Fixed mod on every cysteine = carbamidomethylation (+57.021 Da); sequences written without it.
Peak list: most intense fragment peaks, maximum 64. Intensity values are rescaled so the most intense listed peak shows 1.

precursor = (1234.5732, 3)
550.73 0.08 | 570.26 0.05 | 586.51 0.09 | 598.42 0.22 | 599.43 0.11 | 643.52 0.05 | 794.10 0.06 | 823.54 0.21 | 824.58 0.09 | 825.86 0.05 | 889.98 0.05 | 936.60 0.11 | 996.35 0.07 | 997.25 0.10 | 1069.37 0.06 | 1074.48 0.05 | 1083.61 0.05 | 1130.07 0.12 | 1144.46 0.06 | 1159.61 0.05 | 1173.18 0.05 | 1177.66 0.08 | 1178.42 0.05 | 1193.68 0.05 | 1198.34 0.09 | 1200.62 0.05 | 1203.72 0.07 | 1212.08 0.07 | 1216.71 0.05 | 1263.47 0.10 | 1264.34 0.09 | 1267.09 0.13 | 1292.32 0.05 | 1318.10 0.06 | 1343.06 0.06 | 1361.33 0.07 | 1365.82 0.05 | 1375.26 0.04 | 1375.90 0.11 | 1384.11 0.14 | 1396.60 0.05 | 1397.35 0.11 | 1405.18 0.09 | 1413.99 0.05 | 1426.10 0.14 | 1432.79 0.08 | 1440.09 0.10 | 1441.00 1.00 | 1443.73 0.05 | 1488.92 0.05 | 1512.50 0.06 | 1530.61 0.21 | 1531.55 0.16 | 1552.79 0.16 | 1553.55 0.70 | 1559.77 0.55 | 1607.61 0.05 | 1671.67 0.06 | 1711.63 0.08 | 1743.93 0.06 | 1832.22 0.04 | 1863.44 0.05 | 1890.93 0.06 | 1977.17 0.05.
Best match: not identified
Neutral mass: 3700.698 Da

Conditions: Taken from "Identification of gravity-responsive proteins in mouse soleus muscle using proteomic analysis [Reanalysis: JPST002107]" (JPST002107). The sample derives from Mus musculus. Experimental condition: strain: C57BL/6J; material: soleus muscle; treatment: hypergravity. Cleavage enzyme: trypsin. Note that the instrument was LTQ Orbitrap Elite. Low-resolution MS/MS; allow 0.5 m/z on fragment masses.